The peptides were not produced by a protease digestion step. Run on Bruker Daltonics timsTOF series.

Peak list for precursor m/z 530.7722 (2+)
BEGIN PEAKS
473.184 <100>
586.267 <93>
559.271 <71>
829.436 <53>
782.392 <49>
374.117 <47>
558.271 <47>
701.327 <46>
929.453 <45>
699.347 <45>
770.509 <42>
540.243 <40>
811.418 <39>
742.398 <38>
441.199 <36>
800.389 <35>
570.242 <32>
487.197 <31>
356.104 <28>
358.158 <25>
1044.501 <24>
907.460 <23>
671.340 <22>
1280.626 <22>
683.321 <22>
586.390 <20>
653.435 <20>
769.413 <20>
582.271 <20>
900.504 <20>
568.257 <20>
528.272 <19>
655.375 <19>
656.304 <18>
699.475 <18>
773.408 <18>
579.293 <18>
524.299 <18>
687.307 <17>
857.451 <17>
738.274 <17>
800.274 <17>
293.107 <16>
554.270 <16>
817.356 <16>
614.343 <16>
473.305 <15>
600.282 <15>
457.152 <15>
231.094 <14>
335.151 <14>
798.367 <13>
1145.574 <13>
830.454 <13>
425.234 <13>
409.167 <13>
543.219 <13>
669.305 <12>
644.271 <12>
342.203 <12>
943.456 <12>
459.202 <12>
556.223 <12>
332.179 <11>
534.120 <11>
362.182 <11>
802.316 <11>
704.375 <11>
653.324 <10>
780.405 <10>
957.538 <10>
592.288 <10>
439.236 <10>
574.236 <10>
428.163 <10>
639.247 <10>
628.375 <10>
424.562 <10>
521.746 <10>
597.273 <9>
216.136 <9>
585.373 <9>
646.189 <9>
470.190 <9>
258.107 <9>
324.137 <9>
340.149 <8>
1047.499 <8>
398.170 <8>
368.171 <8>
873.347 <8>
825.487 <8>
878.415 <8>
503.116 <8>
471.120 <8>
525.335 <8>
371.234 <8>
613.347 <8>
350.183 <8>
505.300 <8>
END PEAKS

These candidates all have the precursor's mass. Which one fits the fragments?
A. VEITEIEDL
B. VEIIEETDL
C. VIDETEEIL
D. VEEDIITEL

Choice D, VEEDIITEL. Matched fragment ions of the b and y series: 2 for A, 2 for B, 3 for C and 7 for D.

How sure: 0.99
Annotated peaks: [(340.149, "b3-H2O"), (342.203, "int. DII"), (356.104, "int. EED-H2O"), (358.158, "b3"), (362.182, "y3"), (374.117, "int. EED"), (473.184, "b4"), (487.197, "int. EEDI"), (558.271, "a5"), (568.257, "b5-H2O"), (586.267, "b5"), (699.347, "b6"), (782.392, "b7-H2O"), (800.389, "b7"), (929.453, "b8"), (943.456, "y8-H2O")]